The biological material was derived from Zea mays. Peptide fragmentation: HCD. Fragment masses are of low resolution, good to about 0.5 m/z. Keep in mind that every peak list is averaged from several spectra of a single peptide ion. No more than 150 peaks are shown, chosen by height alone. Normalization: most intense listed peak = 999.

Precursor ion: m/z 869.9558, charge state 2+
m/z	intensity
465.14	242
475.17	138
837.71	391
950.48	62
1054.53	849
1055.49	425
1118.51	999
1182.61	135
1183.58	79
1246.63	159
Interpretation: YTEVKPALTNM[Oxidation]VSAAK (confidence 0.90)
Modifications: oxidation on M11; Formula: C76H127N19O25S; Cleavages seen: 3 of 15; Order not shown by the fragments: Y1-V4, P6-A7, L8-K16
Fragment annotation:
| m/z | ion |
|---|---|
| 950.48 | y9 |
| 1118.51 | y11 |
| 1246.63 | y12 |
| 465.14 | a4 |
| 475.17 | b4-H2O or y5 |